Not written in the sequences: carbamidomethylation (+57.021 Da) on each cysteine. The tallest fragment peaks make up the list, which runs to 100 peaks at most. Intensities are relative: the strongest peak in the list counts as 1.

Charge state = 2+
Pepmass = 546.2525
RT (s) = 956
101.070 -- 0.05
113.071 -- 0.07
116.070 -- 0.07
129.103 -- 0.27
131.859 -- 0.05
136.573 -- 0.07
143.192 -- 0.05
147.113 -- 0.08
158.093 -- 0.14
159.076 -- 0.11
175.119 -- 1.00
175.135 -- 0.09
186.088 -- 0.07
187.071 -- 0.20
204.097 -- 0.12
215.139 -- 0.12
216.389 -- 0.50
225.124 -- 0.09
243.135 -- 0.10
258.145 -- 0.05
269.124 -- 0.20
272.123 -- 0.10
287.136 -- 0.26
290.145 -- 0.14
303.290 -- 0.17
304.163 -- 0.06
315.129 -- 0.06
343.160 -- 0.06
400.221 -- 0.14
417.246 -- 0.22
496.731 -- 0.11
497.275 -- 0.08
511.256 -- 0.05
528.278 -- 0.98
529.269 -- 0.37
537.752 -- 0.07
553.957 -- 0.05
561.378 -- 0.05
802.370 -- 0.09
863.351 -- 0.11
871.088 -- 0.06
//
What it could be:
- GTQEITGDDR (95%)
Modified residues: none; Molecular formula: C42H70N14O20; Calculated monoisotopic mass: 1090.4891 Da; Protein: Titin (TTN, Q8WZ42); Location: 12802-12811; Organism: Homo sapiens; Neutral mass: 1090.490 Da
Fragment assignments: Imm-Q at 101.07 | y(1)-NH3 at 158.09 | b(2) at 159.08 | y(1) at 175.12 | b(3)-H2O at 269.12 | b(3) at 287.14 | y(2) at 290.15 | b(5)-H2O at 511.26 | b(5) at 529.27 | b(8) at 802.37

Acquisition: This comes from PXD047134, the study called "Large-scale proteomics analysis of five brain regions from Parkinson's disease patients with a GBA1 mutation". The sample was obtained from Homo sapiens. Tissue lysed in 5% SDS, S-Trap digestion with trypsin, nanoUPLC C18 (T3 HSS) 150 min gradient, Q Exactive HFX, data-dependent acquisition Top20. The sample: material: brain tissue; clinical group: control. The peptides result from digestion with trypsin. Peptide fragmentation: HCD.